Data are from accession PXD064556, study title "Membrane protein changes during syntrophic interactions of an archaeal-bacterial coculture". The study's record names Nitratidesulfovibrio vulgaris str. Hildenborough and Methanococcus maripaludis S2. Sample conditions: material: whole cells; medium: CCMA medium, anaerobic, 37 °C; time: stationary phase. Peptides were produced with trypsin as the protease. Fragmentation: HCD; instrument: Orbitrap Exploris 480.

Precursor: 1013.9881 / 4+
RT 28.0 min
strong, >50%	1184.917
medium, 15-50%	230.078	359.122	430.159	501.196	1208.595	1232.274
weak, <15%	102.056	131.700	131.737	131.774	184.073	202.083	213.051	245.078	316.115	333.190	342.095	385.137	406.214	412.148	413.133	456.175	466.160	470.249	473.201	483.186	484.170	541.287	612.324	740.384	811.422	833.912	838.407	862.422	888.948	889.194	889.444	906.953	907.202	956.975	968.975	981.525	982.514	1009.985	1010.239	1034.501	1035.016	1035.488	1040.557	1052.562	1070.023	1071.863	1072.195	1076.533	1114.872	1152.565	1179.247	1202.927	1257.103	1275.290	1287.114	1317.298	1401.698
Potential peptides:
  NDEAAPLELRGPNYPNYAMNVGHQGEYAGIAQAAHSAR | very high
Mods: none; Calculated mass: 4051.8984 Da; Error: +6.1 ppm; Bond coverage: 22 of 37; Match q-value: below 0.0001; Protein: Methyl-coenzyme M reductase subunit alpha (mcrA, Q6LWZ5); Location: 465-502; Organism: Methanococcus maripaludis; Measured neutral mass: 4051.923 Da
Annotation: imm E (102.056), a2 (202.083), b2-NH3 (213.051), b2 (230.078), int DE (245.078), int DEA (316.115), y3 (333.190), b3-NH3 (342.095), b3 (359.122), y8 2+ (406.214), b4-H2O (412.148), b4-NH3 (413.133), b4 (430.159), y4 (470.249), a5 (473.201), b5-H2O (483.186), b5-NH3 (484.170), b5 (501.196), y5 (541.287), y6 (612.324), y7 (740.384), y8 (811.422), y16 2+ (833.912), y24 3+ (838.407), y17 2+ (862.422), y19 2+ (968.975), y10 (981.525), y20 2+ (1034.501), y11 (1052.562), y21 2+ (1070.023), y30 3+ (1071.863), y30 3+ isotope (1072.195), y31 3+ (1114.872), y32 3+ (1152.565), y33 3+ (1184.917), y34 3+ (1208.595), y35 3+ (1232.274), y24 2+ (1257.103), y36 3+ (1275.290), y14 (1401.698)